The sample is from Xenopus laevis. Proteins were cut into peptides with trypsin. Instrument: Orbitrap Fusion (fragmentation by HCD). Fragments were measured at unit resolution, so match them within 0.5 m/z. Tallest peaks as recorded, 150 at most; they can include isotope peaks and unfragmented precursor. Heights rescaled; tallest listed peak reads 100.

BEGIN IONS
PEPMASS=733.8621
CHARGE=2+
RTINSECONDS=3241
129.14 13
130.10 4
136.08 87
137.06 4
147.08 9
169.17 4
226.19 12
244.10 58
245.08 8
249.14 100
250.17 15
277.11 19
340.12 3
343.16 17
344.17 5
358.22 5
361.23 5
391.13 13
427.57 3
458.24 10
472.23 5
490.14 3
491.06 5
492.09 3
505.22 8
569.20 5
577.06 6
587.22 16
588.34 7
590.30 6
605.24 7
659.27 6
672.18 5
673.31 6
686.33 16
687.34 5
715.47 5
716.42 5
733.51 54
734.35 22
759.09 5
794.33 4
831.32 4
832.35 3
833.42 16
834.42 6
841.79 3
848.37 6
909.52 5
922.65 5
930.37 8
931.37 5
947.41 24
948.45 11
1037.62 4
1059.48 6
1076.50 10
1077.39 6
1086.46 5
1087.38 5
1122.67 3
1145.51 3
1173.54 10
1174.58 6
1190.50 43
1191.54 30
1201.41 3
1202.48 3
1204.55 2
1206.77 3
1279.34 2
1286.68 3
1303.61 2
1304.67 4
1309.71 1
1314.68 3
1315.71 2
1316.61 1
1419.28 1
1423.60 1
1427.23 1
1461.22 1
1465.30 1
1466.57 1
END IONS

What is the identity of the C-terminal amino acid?
It is lysine (K).

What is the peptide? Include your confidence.
YINENFVEDVPK (secure, 99%)

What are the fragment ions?
y1 147.08, y2 244.10, y3 343.16, y4 458.24, y5 587.22, y6 686.33, y7 833.42, y8 947.41, y9 1076.50, y10 1190.50, b2 277.11, b3 391.13, y1-H2O 129.14, y2-H2O 226.19, y5-H2O 569.20, y8-NH3 930.37, y9-NH3 1059.48, y10-NH3 1173.54, a2 249.14, y5 iso1 588.34, y6 iso1 687.34, y7 iso1 834.42, y8-NH3 iso1 931.37, y8 iso1 948.45, y9 iso1 1077.39, y10-NH3 iso1 1174.58, y10 iso1 1191.54

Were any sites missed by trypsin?
The peptide contains none.